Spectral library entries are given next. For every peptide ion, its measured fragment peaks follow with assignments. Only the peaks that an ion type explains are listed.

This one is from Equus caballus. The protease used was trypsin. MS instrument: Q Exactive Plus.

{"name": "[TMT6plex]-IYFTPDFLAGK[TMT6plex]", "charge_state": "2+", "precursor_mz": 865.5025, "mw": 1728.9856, "msms": [[1224.677, 7, "y(9)"], [1078.611, 5, "y(8) M+1"], [1077.605, 5, "y(8)"], [976.571, 17, "y(7)"], [966.495, 8, "b(6)"], [764.476, 12, "y(5)"], [754.426, 11, "b(4)"], [653.382, 13, "b(3)"], [506.314, 15, "b(2)"], [504.335, 18, "y(3)"], [478.321, 5, "a(2)"], [433.299, 16, "y(2)"], [376.274, 15, "y(1)"], [343.254, 35, "b(1)"], [315.258, 24, "a(1)"], [242.150, 7, "int(LAG)"], [230.170, 100, "intact tag"], [136.075, 16, "imm(Y)"], [120.081, 26, "imm(F)"]]}
Confidence in the match: 0.99